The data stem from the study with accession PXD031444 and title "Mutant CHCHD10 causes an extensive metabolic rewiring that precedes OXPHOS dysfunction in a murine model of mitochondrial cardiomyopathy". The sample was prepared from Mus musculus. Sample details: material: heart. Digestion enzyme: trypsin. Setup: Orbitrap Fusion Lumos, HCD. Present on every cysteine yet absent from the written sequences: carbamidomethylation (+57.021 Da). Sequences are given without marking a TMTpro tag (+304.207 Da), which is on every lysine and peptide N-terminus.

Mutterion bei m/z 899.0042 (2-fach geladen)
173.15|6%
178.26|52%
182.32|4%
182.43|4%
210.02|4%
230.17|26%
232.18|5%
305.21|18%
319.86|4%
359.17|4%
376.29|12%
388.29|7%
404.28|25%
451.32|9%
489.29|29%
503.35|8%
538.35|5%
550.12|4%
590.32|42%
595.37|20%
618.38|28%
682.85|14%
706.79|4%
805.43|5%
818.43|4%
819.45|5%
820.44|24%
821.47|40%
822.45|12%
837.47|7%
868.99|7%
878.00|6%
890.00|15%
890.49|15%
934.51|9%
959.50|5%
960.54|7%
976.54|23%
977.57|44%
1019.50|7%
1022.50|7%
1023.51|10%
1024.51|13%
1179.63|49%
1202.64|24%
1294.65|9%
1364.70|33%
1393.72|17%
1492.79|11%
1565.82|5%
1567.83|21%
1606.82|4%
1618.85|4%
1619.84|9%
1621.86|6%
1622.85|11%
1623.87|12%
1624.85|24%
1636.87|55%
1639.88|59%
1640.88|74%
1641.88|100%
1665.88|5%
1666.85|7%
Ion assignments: [(305.21, "cleaved tag"), (359.17, "internal-SDR"), (376.29, "a1"), (404.28, "b1"), (451.32, "y1"), (489.29, "y6^2+"), (503.35, "b2"), (538.35, "y2"), (590.32, "y8^2+"), (595.37, "y3"), (618.38, "b3"), (820.44, "b5"), (821.47, "y5"), (890.00, "prec-H2O^2+"), (890.49, "prec-NH3^2+"), (960.54, "y6-NH3"), (976.54, "b6"), (977.57, "y6"), (1179.63, "y8"), (1202.64, "b8"), (1294.65, "y9"), (1393.72, "y10")]
Ranking:
1) VVDSDRPEGSK (firm)
PTMs: only the fixed ones; Formula: C64[13C]14H131N17[15N]4O26; Error: +0.7 ppm; Bond coverage: 8 of 10; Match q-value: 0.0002; Residues whose order the peaks leave open: S4-D5, P7-E8